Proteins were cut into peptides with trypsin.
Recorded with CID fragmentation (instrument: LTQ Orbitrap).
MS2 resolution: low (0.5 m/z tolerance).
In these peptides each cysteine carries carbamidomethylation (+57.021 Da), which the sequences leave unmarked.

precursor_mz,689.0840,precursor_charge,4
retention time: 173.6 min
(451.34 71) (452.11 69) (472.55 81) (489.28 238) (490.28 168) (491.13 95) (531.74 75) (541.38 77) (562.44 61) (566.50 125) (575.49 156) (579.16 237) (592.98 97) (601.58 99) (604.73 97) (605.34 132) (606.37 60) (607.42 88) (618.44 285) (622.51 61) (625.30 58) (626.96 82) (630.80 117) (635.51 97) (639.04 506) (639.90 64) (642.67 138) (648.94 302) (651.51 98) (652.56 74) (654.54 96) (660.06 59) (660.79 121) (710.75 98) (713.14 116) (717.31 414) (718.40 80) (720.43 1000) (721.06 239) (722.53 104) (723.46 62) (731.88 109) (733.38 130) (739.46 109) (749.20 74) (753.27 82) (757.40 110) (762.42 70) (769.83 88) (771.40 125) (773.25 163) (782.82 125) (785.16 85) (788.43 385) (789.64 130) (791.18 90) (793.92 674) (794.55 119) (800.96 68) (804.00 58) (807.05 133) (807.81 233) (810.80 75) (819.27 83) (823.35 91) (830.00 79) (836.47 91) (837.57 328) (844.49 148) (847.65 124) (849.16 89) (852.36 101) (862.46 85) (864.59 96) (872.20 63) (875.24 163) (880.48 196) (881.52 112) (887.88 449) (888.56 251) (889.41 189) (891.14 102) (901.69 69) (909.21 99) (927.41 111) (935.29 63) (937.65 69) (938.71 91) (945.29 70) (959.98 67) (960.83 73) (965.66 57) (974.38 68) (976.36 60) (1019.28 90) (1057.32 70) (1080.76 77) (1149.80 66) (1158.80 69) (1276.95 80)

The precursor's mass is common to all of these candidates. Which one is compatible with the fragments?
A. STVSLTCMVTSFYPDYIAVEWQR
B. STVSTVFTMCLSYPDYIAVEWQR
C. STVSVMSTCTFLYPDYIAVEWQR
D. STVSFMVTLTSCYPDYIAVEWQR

Candidate A.

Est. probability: 0.99
Fragment assignments: y11++ 720.43; y12++ 793.92; y10++ 639.04; y14++ 887.88; y5 717.31; y6 788.43; y13++ 837.57; b12-H2O++ 648.94; y4 618.44; y3 489.28; b8 880.48; y6-NH3 771.40; b8 isotope 881.52; b13++ 739.46; b18++ 1019.28; b8-H2O 862.46; y5 isotope 718.40; y7++ 451.34; y7 901.69; y15++ 937.65